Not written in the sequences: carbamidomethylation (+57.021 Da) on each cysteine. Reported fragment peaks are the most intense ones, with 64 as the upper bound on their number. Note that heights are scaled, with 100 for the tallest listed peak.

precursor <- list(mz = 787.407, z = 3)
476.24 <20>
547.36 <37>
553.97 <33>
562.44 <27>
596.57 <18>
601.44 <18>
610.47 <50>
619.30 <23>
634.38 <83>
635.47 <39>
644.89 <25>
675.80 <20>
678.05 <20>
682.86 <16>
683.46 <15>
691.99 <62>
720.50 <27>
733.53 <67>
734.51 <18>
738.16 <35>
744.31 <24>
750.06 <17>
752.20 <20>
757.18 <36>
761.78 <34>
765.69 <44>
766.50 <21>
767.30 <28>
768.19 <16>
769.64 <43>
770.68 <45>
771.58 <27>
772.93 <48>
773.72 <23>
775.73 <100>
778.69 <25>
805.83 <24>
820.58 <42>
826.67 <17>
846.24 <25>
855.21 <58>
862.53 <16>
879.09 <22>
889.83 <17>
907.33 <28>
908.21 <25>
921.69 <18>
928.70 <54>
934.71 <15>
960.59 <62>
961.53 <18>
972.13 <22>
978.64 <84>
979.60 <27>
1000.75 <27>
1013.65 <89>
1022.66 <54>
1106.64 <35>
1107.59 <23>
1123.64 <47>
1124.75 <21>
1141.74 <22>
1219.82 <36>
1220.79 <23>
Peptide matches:
1) TAGLRSYLDELYGTSVSADLTK - 0.99
Formula: C103H166N26O37 | Calculated monoisotopic mass: 2359.1907 Da | Intensity explained: 40% | Cleavages seen: 10 of 21 | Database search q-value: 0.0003
Fragment matches: 476.24 y4 | 547.36 y5 | 553.97 b10++ | 601.44 b11-H2O++ | 610.47 b11++ | 634.38 y6 | 635.47 y6 M+1 | 691.99 b12++ | 720.50 b13++ | 733.53 y7 | 734.51 y7 M+1 | 750.06 y14++ | 820.58 y8 | 862.53 b8 | 921.69 y9 | 960.59 b9-NH3 or y10-H2O | 978.64 y10 | 979.60 y10 M+1 | 1000.75 b19++ or y18-H2O++ | 1106.64 b10 | 1141.74 y11 | 1219.82 b11 | 1220.79 b11 M+1

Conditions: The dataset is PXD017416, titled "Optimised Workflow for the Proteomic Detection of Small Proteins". Sample species: Bacillus subtilis subsp. subtilis str. 168. Sample details: strain: 168 trp+; material: cells; extract: Lys-C digest; method: LTQ Orbitrap Elite, CID. The fragments were produced by CID. Fragment m/z values are accurate only to about 0.5.